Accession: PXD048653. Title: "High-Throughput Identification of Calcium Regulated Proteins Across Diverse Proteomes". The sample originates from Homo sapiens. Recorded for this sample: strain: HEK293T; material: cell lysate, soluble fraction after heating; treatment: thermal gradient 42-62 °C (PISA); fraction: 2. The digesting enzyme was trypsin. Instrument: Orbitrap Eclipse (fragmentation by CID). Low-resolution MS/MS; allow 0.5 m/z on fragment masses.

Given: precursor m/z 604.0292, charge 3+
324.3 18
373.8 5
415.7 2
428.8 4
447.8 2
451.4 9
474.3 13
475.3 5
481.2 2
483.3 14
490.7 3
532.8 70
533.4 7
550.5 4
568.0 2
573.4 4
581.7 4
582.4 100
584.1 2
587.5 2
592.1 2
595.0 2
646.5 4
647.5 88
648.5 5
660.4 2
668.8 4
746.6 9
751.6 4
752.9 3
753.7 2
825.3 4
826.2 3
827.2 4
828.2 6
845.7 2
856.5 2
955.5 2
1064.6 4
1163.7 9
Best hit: [TMTpro]-NM[Oxidation]VQTAVVPVK[TMTpro] (99%)
Modified residues: a TMTpro tag on the N-terminus, oxidation on M2 and a TMTpro tag on K11; Bond coverage: 5 of 10; Protein match: Nuclear inhibitor of protein phosphatase 1 (PPP1R8, Q12972); Taxon: Homo sapiens; Residues whose order the peaks leave open: N1-A6
Assigned peaks: 451.4 -> y1 | 550.5 -> y2 | 647.5 -> y3 | 324.3 -> y3^2+ | 746.6 -> y4 | 373.8 -> y4^2+ | 845.7 -> y5 | 483.3 -> b6^2+ | 1064.6 -> b7 | 532.8 -> b7^2+ | 1163.7 -> b8 | 582.4 -> b8^2+ | 474.3 -> b6-H2O^2+ | 648.5 -> y3 M+1